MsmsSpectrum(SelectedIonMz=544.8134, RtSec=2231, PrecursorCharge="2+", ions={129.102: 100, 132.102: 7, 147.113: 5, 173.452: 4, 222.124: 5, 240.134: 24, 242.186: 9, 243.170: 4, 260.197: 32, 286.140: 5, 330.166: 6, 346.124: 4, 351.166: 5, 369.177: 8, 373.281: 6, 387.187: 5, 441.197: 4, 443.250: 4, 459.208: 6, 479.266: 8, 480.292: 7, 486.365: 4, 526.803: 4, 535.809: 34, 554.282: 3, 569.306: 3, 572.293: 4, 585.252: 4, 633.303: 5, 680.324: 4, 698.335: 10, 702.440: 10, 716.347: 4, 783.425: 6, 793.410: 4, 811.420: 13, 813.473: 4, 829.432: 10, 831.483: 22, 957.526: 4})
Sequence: EKESELLKI - very high
Molecular formula: C48H85N11O17 | Calculated mass: 1087.6125 Da | Precursor error: -0.2 ppm | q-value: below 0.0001 | Organism: Sulfurospirillum multivorans | Measured neutral mass: 1087.612 Da | Residues whose order the peaks leave open: S4-E5
Peak annotations:
132.102	y1
240.134	b2-18
242.186	y2-18
243.170	y2-17
260.197	y2
330.166	SEL internal
346.124	ESE internal
369.177	b3-18
373.281	y3
387.187	b3
443.250	SELL internal
459.208	ESEL internal
479.266	b8^2+
480.292	y8^2+
486.365	y4
535.809	prec-18^2+
585.252	b5-18
698.335	b6-18
702.440	y6
716.347	b6
811.420	b7-18
813.473	y7-18
829.432	b7
831.483	y7
957.526	b8

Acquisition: The study covers Sulfurospirillum multivorans and Sulfurospirillum cavolei NBRC 109482. Experimental condition: material: cells; extract: crude extract, short SDS gel cleanup. enzyme=trypsin. The spectra come from Orbitrap Fusion, and fragmentation was by HCD.